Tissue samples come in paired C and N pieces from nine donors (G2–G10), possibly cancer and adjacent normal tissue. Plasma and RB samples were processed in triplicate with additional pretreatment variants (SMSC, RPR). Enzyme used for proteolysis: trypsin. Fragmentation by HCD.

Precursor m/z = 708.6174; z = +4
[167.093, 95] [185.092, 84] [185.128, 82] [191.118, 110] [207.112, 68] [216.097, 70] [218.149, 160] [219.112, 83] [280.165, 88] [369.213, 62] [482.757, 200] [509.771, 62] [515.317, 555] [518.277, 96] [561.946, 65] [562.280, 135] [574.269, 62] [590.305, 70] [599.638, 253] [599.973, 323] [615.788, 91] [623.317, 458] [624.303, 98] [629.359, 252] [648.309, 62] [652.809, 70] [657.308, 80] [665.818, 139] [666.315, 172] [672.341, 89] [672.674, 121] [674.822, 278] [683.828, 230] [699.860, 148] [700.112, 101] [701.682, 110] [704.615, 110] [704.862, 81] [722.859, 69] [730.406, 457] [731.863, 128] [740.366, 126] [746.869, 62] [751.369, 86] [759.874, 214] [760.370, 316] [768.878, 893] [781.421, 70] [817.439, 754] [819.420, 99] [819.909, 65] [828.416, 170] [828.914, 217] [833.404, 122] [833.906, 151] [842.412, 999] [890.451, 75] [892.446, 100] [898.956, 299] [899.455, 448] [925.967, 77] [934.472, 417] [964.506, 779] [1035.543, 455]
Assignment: QLHYVGH(+57.02)SQGTTIGFIAFSTNPSLAK - 20%; alternatively QLH(+57.02)YVGHSQGTTIGFIAFSTNPSLAK - 15%; alternatively something unlisted - 65%
Annotated peaks under the best match: 185.092 [PS internal]; 185.128 [IA internal]; 191.118 [AF-CO internal]; 216.097 [SQ internal]; 218.149 [y2+]; 219.112 [AF internal]; 369.213 [PSLA internal]; 482.757 [y9++]; 515.317 [y5+]; 518.277 [y10++]; 561.946 [b15+++]; 574.269 [b10-NH3++]; 599.638 [b16+++]; 599.973 [b16+++ isotope]; 623.317 [b17+++]; 629.359 [y6+]; 672.341 [b18+++]; 672.674 [b18+++ isotope]; 674.822 [b12-H2O++]; 683.828 [b12++]; 730.406 [y7+]; 740.366 [b13++]; 759.874 [b14-H2O++]; 760.370 [b14-NH3++]; 768.878 [b14++]; 817.439 [y8+]; 833.404 [b15-H2O++]; 833.906 [b15-NH3++]; 842.412 [b15++]; 892.446 [b7+]; 898.956 [b16++]; 899.455 [b16++ isotope]; 925.967 [b17-NH3++]; 934.472 [b17++]; 964.506 [y9+]; 1035.543 [y10+]